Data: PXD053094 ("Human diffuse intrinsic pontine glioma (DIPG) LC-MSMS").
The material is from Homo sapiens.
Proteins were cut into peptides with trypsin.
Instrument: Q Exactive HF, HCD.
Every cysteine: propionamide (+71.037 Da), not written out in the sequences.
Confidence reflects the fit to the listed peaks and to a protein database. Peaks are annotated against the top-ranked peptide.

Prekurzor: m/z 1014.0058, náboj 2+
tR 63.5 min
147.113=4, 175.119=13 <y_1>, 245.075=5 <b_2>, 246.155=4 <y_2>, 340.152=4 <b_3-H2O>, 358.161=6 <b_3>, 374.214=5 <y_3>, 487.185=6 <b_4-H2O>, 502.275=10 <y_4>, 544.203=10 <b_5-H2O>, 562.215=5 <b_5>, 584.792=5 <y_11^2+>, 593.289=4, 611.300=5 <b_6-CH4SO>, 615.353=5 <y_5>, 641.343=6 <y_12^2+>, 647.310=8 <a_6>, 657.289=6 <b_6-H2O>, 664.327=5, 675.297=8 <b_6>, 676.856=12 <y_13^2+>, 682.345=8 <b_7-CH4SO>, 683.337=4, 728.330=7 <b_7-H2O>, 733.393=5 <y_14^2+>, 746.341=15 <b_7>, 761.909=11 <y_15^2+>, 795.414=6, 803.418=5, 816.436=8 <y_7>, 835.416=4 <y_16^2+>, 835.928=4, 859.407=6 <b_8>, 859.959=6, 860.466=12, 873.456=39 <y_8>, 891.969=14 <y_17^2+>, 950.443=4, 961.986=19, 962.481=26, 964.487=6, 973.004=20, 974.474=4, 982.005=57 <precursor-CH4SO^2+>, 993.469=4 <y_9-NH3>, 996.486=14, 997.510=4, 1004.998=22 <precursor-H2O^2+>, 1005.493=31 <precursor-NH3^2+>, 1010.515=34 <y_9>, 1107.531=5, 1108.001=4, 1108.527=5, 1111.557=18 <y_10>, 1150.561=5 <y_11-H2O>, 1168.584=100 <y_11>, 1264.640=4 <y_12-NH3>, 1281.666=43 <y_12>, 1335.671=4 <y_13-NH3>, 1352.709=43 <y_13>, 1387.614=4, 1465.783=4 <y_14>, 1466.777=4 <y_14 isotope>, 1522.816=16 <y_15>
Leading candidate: EDLM(+15.99)GLAIGTHGSNIQQAR (secure, 99%)
Theoretical neutral mass: 2025.9902 Da | Error: +3.4 ppm | Matched intensity: 79% | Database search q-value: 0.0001 | Stretches of unproven order: E1-D2, S13-N14